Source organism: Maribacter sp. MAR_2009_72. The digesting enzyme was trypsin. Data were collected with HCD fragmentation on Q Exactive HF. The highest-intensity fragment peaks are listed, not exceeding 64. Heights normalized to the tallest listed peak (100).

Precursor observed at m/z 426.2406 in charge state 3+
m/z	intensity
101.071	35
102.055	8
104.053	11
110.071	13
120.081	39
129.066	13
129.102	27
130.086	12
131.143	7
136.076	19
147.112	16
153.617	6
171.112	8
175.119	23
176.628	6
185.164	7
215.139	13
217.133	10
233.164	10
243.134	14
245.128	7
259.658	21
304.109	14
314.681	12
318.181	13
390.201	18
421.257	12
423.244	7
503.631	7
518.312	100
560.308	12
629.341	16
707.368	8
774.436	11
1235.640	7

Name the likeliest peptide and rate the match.
IEFLGAQPFVR (very high, 99%)

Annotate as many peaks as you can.
ion	m/z
y4+	518.312
immonium F	120.081
immonium Q	101.071
y1+	175.119
y4++	259.658
b3+	390.201
y5-NH3+	629.341
b2+	243.134
int. FLG	318.181
int. GA	129.066
a2+	215.139
y3+	421.257
b5+	560.308
int. PF-CO	217.133
int. LG	171.112
immonium E	102.055
int. PF	245.128

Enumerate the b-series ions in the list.
b2, b3 and b5.

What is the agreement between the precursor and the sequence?
A theoretical m/z of 426.2398 puts the error at +1.9 ppm.

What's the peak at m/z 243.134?
What appears at m/z 243.134 is b2+, namely the first 2 residues (IE), charge 1+.

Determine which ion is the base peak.
The ion y4+ accounts for m/z 518.312: the last 4 residues (PFVR), charge 1+.